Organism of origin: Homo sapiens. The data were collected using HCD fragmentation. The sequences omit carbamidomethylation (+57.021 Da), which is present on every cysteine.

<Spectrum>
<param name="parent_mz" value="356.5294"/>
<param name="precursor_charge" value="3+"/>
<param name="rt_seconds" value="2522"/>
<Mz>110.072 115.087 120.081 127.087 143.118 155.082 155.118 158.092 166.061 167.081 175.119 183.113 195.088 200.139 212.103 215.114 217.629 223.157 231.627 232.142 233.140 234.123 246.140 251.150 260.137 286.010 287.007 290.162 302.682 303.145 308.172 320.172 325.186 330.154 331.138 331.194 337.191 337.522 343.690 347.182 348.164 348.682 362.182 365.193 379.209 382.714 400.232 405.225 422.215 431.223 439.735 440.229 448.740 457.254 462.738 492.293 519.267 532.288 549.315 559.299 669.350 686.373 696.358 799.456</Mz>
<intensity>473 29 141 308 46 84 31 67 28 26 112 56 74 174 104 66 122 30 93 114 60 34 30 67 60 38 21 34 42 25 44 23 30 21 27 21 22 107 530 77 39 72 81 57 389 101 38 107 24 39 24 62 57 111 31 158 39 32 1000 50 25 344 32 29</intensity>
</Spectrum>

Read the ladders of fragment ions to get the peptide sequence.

Charge 3+ and m/z 356.5294 put the neutral mass of the precursor at 1066.566 Da.

y ions, from the C-terminus, starting at water plus a proton (19.018):
y1 175.119: +156.101 = R
y2 232.142: +57.023 = G
y3 379.209: +147.067 = F
y4 492.293: +113.084 = L/I
y5 549.315: +57.022 = G
y6 686.373: +137.058 = H
y7 799.456: +113.083 = L/I
MH+ - last y ion: 268.12 = possibly H + M (order not shown)

b series | from N-terminus | start H+ (1.007):
b2 155.082: +154.075 = possibly G + P (order not shown)
b ion 519.267: +364.185 = an unread stretch

Between the cleavages of b 155.082 and y 799.456, by the precursor mass: 114.04 = N

The steps fix [154.075]NLHGLFGR, where a mass stands for residues that they leave open. Leu and Ile weigh the same, so both are written L.

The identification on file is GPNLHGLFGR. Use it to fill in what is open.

- GP: calculated 154.074, observed 154.075
The whole peptide comes to 1066.567 Da, against 1066.566 measured.

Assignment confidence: 0.99
Peak labels: 549.315 (y5+); 343.690 (y6++); 110.072 (imm(H)); 379.209 (y3+); 686.373 (y6+); 127.087 (a2+); 492.293 (y4+); 120.081 (imm(F)); 232.142 (y2+); 175.119 (y1+); 457.254 (y8++); 337.522 (y9+++); 212.103 (int PN); 155.082 (b2+); 362.182 (y3-NH3+); 195.088 (int HG); 158.092 (y1-NH3+); 251.150 (int LH); 215.114 (y2-NH3+); 260.137 (b5++); 448.740 (y8-NH3++); 365.193 (int NLH); 308.172 (int LHG); 519.267 (b5+); 400.232 (y7++); 532.288 (y5-NH3+); 223.157 (int LH-CO); 325.186 (int PNL); 799.456 (y7+); 669.350 (y6-NH3+); 422.215 (int NLHG)